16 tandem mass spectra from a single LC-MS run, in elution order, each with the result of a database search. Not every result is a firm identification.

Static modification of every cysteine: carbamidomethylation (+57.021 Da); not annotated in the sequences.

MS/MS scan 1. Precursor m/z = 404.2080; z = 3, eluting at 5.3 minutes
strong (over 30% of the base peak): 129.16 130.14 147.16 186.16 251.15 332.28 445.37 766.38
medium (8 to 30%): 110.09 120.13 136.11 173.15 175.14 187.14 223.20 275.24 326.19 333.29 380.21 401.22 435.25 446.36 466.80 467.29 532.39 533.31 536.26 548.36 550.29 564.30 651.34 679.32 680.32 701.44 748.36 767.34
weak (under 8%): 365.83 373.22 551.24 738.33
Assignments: 129.16 is y1-H2O, 332.28 is y3, 251.15 is a2, 147.16 is y1, 766.38 is b6, 445.37 is y4, 136.11 is Imm-Y, 679.32 is b5, 550.29 is b4, 532.39 is y5, 748.36 is b6-H2O, 767.34 is b6 iso1, 435.25 is b3, 466.80 is y8^2+, 680.32 is b5 iso1, 275.24 is y2, 533.31 is y5 iso1, 223.20 is y4^2+, 548.36 is y9^2+, 446.36 is y4 iso1, 738.33 is a6, 365.83 is y9^3+, 551.24 is b4 iso1
Peptide candidates:
1. DYRDESLGKK (confidence 99%)
Mods: none; Share of listed intensity explained: 69%; Species: Nitrosopumilus maritimus

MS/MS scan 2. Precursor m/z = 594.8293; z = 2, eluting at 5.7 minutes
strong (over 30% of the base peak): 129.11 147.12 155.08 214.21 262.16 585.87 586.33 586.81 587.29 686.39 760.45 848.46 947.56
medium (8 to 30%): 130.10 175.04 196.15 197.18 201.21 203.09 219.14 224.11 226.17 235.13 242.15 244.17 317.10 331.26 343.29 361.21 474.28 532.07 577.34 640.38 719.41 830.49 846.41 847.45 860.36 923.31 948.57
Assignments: 586.81 is precursor-NH3^2+, 129.11 is y1-H2O, 585.87 is precursor-H2O^2+, 147.12 is y1, 214.21 is a2, 947.56 is y8, 848.46 is y7, 262.16 is y2, 343.29 is y3-H2O, 719.41 is y6, 242.15 is b2, 948.57 is y8 iso1, 244.17 is y2-H2O, 474.28 is y8^2+, 361.21 is y3, 830.49 is y7-H2O, 224.11 is b2-H2O
Peptide candidates:
1. QIVETEKVDK (confidence 99%)
Mods: none; Share of listed intensity explained: 50%; Species: Nitrosopumilus maritimus

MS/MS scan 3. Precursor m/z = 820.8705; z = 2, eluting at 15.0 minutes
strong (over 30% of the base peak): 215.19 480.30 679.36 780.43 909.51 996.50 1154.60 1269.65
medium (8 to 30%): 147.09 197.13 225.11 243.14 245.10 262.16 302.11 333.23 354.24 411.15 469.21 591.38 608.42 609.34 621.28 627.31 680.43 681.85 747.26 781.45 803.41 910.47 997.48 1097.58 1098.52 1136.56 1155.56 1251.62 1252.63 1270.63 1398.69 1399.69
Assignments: 996.50 is y9, 215.19 is a2, 1154.60 is y11, 780.43 is y7, 1269.65 is y12, 480.30 is y4, 679.36 is y6, 909.51 is y8, 243.14 is b2, 997.48 is y9 iso1, 333.23 is y3, 1097.58 is y10, 1398.69 is y13, 1270.63 is y12 iso1, 262.16 is y2, 1155.56 is y11 iso1, 225.11 is b2-H2O, 1399.69 is y13 iso1, 608.42 is y5, 627.31 is b6-H2O, 910.47 is y8 iso1, 781.45 is y7 iso1, 245.10 is y2-NH3, 1251.62 is y12-H2O, 354.24 is b3-H2O, 1098.52 is y10 iso1, 591.38 is y5-NH3, 147.09 is y1, 1136.56 is y11-H2O, 680.43 is y6 iso1, 469.21 is b4-H2O
Peptide candidates:
1. ELEDGTSETAQFADK (confidence 99%)
Mods: none; Share of listed intensity explained: 87%; Species: Nitrosopumilus maritimus

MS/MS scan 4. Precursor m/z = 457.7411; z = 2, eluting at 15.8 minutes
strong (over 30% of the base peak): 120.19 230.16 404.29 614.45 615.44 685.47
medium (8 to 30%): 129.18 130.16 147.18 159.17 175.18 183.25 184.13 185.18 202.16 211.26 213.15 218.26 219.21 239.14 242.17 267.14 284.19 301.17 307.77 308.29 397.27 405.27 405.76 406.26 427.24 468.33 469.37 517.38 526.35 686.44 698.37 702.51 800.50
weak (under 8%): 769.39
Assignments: 614.45 is y5, 230.16 is b2, 404.29 is y3, 615.44 is y5 iso1, 685.47 is y6, 301.17 is b3, 307.77 is y5^2+, 202.16 is a2, 129.18 is y1-H2O, 147.18 is y1, 218.26 is y2, 213.15 is b2-NH3, 517.38 is y4, 284.19 is b3-NH3, 405.27 is y3 iso1, 159.17 is Imm-W, 800.50 is y7
Peptide candidates:
1. NDAPIWAK (confidence 99%)
Mods: none; Share of listed intensity explained: 61%; Species: Nitrosopumilus maritimus

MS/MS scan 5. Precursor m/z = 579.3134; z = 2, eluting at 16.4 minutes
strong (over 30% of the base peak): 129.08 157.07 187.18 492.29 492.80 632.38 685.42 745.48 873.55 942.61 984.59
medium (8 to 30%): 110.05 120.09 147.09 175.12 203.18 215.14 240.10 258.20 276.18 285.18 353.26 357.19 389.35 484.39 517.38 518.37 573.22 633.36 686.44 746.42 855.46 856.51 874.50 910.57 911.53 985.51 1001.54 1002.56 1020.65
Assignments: 129.08 is a2, 745.48 is y6, 632.38 is y5, 873.55 is y7, 157.07 is b2, 746.42 is y6 iso1, 147.09 is y1, 856.51 is y7-NH3, 874.50 is y7 iso1, 517.38 is y4, 633.36 is y5 iso1, 276.18 is y2, 1001.54 is y8, 285.18 is b3, 389.35 is y3, 855.46 is y7-H2O, 258.20 is y2-H2O
Peptide candidates:
1. GVQQLDQLEK (confidence 90%)
Mods: none; Share of listed intensity explained: 49%

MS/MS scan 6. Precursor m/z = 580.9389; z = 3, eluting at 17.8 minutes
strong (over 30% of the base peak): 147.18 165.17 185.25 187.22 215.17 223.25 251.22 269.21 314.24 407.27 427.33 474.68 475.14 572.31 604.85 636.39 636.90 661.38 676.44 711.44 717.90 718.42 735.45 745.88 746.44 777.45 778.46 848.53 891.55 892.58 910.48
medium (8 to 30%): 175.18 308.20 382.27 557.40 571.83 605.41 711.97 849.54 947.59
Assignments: 223.25 is a2, 676.44 is y6, 745.88 is y13^2+, 251.22 is b2, 718.42 is b13^2+, 910.48 is y8, 407.27 is y7^2+, 636.90 is y11^2+, 605.41 is y5, 175.18 is y1
Peptide candidates:
1. HIAFCDSPHAEAVMR (confidence 99%)
Mods: only the fixed ones; Share of listed intensity explained: 23%; Species: Nitrosopumilus maritimus

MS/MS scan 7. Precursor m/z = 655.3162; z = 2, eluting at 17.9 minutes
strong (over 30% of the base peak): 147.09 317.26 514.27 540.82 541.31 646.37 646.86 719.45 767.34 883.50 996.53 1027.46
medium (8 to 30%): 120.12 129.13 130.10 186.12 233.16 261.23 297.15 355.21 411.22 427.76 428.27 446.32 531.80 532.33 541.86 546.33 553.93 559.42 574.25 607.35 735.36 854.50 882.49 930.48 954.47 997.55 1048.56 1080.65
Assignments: 646.37 is precursor-H2O^2+, 147.09 is y1, 996.53 is y8, 317.26 is y3, 719.45 is y6, 129.13 is y1-H2O, 882.49 is y7, 297.15 is b3-NH3, 559.42 is y5, 574.25 is b5-NH3, 997.55 is y8 iso1, 446.32 is y4, 186.12 is b2, 553.93 is y9-H2O^2+, 428.27 is b4, 411.22 is b4-NH3
Peptide candidates:
1. QGQNYCLEGLK (confidence 99%)
Mods: only the fixed ones; Share of listed intensity explained: 36%; Species: Nitrosopumilus maritimus

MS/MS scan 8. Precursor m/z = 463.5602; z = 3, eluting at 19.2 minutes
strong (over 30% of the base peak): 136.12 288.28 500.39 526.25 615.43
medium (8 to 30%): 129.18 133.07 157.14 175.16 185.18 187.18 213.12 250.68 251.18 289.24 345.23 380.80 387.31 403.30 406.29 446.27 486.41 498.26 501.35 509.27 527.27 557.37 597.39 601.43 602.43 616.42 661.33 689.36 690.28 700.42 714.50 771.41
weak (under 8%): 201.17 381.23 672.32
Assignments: 288.28 is y2, 500.39 is y4, 136.12 is Imm-Y, 526.25 is b4, 601.43 is y5, 250.68 is y4^2+, 175.16 is y1, 689.36 is b5, 501.35 is y4 iso1, 403.30 is y3, 700.42 is y6, 157.14 is y1-H2O, 557.37 is y9^2+, 527.27 is b4 iso1, 690.28 is b5 iso1, 345.23 is b5^2+, 498.26 is a4, 133.07 is a1, 602.43 is y5 iso1, 672.32 is b5-NH3
Peptide candidates:
1. CDIHYVTPDLR (confidence 99%)
Mods: only the fixed ones; Share of listed intensity explained: 62%; Species: Nitrosopumilus maritimus

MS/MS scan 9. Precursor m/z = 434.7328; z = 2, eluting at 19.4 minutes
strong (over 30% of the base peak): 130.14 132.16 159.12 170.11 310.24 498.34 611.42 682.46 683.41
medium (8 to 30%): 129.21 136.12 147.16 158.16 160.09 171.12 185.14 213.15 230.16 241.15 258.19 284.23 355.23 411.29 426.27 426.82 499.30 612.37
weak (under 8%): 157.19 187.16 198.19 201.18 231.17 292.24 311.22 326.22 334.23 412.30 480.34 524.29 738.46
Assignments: 682.46 is y6, 611.42 is y5, 498.34 is y4, 130.14 is y1-NH3, 310.24 is y2, 683.41 is y6 iso1, 230.16 is a2, 147.16 is y1, 258.19 is b2, 129.21 is y1-H2O, 411.29 is y3, 612.37 is y5 iso1, 136.12 is Imm-Y, 499.30 is y4 iso1, 412.30 is y3 iso1, 292.24 is y2-H2O, 480.34 is y4-H2O
Peptide candidates:
1. WAISTYK (confidence 99%)
Mods: none; Share of listed intensity explained: 50%; Species: Nitrosopumilus maritimus

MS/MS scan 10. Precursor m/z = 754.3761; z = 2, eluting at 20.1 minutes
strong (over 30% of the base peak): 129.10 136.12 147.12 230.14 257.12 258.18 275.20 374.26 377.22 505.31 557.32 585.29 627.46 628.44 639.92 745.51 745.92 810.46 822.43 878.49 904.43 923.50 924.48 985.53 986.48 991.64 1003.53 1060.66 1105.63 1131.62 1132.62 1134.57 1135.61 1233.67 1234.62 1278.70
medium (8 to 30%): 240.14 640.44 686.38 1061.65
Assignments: 230.14 is b2, 923.50 is y8, 1060.66 is y9, 1003.53 is b9, 1233.67 is b11, 1134.57 is b10, 745.51 is precursor-H2O^2+, 147.12 is y1, 985.53 is b9-H2O, 377.22 is b3, 1278.70 is y11, 639.92 is y11^2+, 129.10 is y1-H2O, 1131.62 is y10, 374.26 is y3, 822.43 is y7, 1135.61 is b10 iso1, 986.48 is b9-H2O iso1, 924.48 is y8 iso1, 275.20 is y2, 1132.62 is y10 iso1, 505.31 is y4, 557.32 is a5 or y10-H2O^2+, 585.29 is b5, 257.12 is y2-H2O, 1234.62 is b11 iso1, 904.43 is b8, 1061.65 is y9 iso1, 686.38 is b6
Peptide candidates:
1. TQFAHTMSVMVQK (confidence 99%)
Mods: none; Share of listed intensity explained: 74%; Species: Nitrosopumilus maritimus

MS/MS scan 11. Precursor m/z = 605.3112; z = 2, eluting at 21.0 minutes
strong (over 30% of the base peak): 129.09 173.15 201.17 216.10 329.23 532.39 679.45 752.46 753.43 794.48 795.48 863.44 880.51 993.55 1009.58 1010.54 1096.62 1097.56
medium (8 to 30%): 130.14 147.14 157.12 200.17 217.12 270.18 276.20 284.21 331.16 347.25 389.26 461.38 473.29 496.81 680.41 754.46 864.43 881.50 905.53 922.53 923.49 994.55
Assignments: 1096.62 is y10, 794.48 is y7, 1009.58 is y9, 1097.56 is y10 iso1, 679.45 is y6, 1010.54 is y9 iso1, 173.15 is a2, 201.17 is b2, 795.48 is y7 iso1, 863.44 is b8, 532.39 is y5, 129.09 is y1-H2O, 147.14 is y1, 922.53 is y8, 461.38 is y4, 864.43 is b8 iso1, 905.53 is y8-NH3, 680.41 is y6 iso1, 347.25 is y3, 923.49 is y8 iso1, 270.18 is b3-H2O
Peptide candidates:
1. ISSQDFANSLK (confidence 99%)
Mods: none; Share of listed intensity explained: 60%; Species: Nitrosopumilus maritimus

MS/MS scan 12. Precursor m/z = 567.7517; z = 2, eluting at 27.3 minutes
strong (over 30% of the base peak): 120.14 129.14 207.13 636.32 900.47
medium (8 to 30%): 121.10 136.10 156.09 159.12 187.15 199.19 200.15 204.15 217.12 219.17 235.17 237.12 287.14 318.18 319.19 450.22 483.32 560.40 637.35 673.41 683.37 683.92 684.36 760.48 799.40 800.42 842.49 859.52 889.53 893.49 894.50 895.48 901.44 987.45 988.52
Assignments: 636.32 is y5, 900.47 is y7, 129.14 is y1-H2O, 207.13 is a2, 799.40 is y6, 136.10 is Imm-Y, 987.45 is y8, 450.22 is y4, 159.12 is Imm-W, 901.44 is y7 iso1, 319.19 is y3, 204.15 is y2, 318.18 is b3-H2O, 235.17 is b2, 187.15 is y2-NH3, 637.35 is y5 iso1, 217.12 is b2-H2O
Peptide candidates:
1. FSTYWMDGK (confidence 99%)
Mods: none; Share of listed intensity explained: 47%; Species: Nitrosopumilus maritimus

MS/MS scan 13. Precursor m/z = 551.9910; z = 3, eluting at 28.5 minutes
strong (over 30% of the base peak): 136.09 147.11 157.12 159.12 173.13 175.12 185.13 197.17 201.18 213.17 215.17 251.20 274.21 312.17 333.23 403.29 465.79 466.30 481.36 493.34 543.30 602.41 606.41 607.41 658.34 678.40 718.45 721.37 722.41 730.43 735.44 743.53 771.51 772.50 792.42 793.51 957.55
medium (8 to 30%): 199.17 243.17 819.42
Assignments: 157.12 is a2, 185.13 is b2, 792.42 is y15^2+, 147.11 is y1, 735.44 is y14^2+, 730.43 is y7
Peptide candidates:
1. ALITVNPNTTALQVAK (confidence 90%)
Mods: none; Share of listed intensity explained: 17%; Species: Nitrosopumilus maritimus

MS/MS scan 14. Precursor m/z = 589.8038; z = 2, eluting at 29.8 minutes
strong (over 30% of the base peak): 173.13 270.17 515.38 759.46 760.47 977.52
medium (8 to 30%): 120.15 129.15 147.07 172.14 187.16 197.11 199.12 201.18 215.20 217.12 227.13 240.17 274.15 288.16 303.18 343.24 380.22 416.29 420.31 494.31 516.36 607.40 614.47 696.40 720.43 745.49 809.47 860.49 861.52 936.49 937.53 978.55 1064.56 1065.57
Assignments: 215.20 is a2, 607.40 is y5, 720.43 is y6, 936.49 is y8, 937.53 is y8 iso1, 129.15 is y1-H2O, 494.31 is y4, 147.07 is y1
Peptide candidates:
1. ELSEIIDMTK (confidence 90%)
2. LSSMPEISWK via the M+1 peak (confidence 5%)
The evidence is split between these peptides.
Mods: none; Share of listed intensity explained: 16%; Species: Nitrosopumilus maritimus

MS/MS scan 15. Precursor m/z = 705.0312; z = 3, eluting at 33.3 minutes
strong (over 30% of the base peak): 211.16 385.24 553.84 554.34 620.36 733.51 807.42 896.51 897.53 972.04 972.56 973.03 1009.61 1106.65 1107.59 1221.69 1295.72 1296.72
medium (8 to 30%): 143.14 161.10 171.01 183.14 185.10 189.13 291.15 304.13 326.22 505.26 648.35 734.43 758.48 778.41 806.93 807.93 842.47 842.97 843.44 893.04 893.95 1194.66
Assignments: 972.04 is y18^2+, 1295.72 is y11, 385.24 is y3, 1296.72 is y11 iso1, 842.47 is y15^2+, 143.14 is a2, 648.35 is y11^2+, 806.93 is y14^2+, 893.04 is y16^2+, 1194.66 is y10, 171.01 is b2, 778.41 is y13^2+, 758.48 is y7
Peptide candidates:
1. AVGTTAGFITCEFSSAKPLR (confidence 90%)
Mods: only the fixed ones; Share of listed intensity explained: 26%; Species: Nitrosopumilus maritimus

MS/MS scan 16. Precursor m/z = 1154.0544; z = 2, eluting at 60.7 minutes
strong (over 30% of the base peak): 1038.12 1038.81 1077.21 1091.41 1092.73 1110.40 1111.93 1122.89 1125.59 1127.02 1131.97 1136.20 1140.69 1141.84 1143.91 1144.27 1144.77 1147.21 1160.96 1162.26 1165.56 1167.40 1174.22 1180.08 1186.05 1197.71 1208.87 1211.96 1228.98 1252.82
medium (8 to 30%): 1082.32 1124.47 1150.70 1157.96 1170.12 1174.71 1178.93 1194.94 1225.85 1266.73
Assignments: -
Peptide candidates:
1. CIGCALCVEICTTLGPDVLR (confidence 60%)

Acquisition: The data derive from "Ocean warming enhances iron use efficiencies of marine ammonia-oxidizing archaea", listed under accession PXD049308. The sample is from Nitrosopumilus maritimus SCM1. Conditions of this sample: strain: SCM1; material: whole cells; medium: trace metal clean medium with 1 mM ammonia. The digest was prepared with trypsin. The instrument was Orbitrap Fusion. Fragment masses are of low resolution, good to about 0.5 m/z.